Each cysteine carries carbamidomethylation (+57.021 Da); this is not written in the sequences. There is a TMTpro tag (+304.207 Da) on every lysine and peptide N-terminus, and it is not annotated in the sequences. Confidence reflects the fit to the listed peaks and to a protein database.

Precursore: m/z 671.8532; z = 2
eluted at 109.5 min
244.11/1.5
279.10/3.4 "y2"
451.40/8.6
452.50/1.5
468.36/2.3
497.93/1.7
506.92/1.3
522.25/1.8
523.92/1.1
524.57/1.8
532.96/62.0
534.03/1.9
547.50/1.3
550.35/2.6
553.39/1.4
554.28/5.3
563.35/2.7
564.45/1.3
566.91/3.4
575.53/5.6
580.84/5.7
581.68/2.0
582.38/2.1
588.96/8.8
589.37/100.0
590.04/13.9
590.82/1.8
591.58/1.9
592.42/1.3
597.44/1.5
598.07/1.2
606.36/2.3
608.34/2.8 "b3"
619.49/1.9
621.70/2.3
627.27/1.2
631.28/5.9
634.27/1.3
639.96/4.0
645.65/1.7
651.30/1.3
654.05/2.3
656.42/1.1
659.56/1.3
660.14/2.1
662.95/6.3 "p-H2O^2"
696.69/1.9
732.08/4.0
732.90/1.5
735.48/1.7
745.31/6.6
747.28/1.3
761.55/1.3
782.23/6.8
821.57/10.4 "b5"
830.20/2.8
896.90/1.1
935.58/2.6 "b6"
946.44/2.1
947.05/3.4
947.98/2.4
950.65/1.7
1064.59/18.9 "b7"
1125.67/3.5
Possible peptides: {"TAMNVNEIF": "more likely than not, 75%"}

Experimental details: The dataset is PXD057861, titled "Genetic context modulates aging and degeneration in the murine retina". Source species: Mus musculus. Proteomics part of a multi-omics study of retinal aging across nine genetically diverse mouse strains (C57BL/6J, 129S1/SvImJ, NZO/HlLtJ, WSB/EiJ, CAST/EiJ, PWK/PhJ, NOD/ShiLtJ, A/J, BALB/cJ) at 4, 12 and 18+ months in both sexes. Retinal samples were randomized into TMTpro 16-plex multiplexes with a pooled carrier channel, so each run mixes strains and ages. Conditions of this sample: material: retina; mixed conditions: nine mouse strains at 4, 12 and 18 months, both sexes, plus pooled carrier channel. The protease used was trypsin. Spectra were acquired by CID fragmentation; the instrument was Orbitrap Eclipse. MS2 resolution: low (0.5 m/z tolerance).